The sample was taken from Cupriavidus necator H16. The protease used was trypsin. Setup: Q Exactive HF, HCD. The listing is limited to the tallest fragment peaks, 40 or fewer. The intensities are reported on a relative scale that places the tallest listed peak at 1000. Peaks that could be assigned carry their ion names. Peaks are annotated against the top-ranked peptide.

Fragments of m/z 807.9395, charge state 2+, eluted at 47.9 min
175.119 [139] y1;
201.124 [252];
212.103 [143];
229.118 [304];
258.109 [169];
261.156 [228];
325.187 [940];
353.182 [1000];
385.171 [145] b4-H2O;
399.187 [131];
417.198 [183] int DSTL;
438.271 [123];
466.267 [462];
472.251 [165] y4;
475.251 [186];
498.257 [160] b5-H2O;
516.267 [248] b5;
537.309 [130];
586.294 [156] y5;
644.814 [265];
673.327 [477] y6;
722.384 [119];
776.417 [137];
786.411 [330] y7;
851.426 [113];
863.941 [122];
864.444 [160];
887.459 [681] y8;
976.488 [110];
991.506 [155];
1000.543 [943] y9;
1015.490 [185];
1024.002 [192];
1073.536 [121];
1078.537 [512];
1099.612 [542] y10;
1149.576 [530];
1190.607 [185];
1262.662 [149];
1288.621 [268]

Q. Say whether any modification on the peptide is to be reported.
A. No modifications to list.

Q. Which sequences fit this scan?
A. VDSTLVLTISNPEAR
Est. probability: 0.99

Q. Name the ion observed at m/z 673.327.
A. The peak at m/z 673.327 is y6: the last 6 residues (SNPEAR), charge 1+.

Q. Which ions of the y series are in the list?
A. y1, y4, y5, y6, y7, y8, y9 and y10.